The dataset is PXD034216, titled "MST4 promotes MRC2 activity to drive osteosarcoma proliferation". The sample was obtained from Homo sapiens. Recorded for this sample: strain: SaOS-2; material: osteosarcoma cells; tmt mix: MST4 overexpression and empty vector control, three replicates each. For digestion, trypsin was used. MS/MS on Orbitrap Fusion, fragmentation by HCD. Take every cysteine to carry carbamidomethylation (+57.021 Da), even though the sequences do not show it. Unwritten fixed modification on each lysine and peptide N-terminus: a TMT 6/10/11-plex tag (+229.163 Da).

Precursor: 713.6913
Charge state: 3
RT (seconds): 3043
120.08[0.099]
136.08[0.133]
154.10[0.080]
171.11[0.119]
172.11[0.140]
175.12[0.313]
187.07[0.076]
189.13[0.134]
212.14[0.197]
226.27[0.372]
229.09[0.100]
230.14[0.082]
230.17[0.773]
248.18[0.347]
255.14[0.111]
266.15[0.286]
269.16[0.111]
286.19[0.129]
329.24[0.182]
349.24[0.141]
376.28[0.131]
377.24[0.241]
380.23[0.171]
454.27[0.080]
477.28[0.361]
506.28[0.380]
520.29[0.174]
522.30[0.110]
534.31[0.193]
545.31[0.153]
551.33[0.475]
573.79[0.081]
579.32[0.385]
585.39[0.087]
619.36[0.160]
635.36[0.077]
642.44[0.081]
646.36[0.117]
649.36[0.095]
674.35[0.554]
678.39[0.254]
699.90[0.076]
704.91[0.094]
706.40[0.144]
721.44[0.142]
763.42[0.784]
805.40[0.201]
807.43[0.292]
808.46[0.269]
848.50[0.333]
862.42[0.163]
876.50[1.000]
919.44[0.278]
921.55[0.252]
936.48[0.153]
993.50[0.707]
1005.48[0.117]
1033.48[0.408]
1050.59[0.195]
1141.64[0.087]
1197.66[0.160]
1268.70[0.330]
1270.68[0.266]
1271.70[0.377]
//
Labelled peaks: y1 +R at 175.12, y4 +YAI at 522.30, y5 +G at 579.32, y6 +V at 678.39, y7 +E at 807.43, y8 +E at 936.48, y9 +G at 993.50, b1 +V at 329.24, b3 +SE at 545.31, b4 +E at 674.35, b5 +M at 805.40, b6 +G at 862.42, b7 +G at 919.44, b8 +N at 1033.48, a4 at 646.36, int(GGN) at 229.09, immonium Y at 136.08, whole tag at 230.17
Putative IDs:
  VSEEMGGNLGEEVGYAIR	99%
Mods: only the fixed ones; Elemental formula: C88[13C]4H148N23[15N]O32S; Explained intensity: 35%; Bond coverage: 14 of 17; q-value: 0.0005; Source protein: Pre-mRNA-splicing factor ATP-dependent RNA helicase PRP16 (DHX38, Q92620); Location: 597-614; Precursor neutral mass: 2138.052 Da